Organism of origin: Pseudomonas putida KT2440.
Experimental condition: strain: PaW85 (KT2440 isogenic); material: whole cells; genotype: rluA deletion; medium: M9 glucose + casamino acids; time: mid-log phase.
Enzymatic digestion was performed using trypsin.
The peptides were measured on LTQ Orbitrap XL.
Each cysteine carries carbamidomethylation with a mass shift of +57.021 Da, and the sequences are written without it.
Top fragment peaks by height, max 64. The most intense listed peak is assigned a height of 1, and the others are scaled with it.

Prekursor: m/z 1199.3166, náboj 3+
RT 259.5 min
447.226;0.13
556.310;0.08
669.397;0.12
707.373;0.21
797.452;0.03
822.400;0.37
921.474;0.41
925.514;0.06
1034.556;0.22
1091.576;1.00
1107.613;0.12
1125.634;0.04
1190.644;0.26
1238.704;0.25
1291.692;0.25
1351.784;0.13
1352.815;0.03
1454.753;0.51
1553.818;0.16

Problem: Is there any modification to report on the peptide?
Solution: No, there is none to report.

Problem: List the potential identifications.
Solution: MTPLLLQQSIILFQDTSLVYTVGLVDFLNSAR
Assignment confidence: almost certain, 99%
Other possibilities: n/a

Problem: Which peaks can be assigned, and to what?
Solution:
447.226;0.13 y4
556.310;0.08 b5
669.397;0.12 b6
707.373;0.21 y6
797.452;0.03 b7
822.400;0.37 y7
921.474;0.41 y8
925.514;0.06 b8
1034.556;0.22 y9
1091.576;1.00 y10
1107.613;0.12 b10-H2O
1125.634;0.04 b10
1190.644;0.26 y11
1238.704;0.25 b11
1291.692;0.25 y12
1351.784;0.13 b12
1352.815;0.03 ?
1454.753;0.51 y13
1553.818;0.16 y14

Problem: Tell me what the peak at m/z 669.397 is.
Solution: Peak m/z 669.397 -> b6: the first 6 residues (MTPLLL), charge 1+.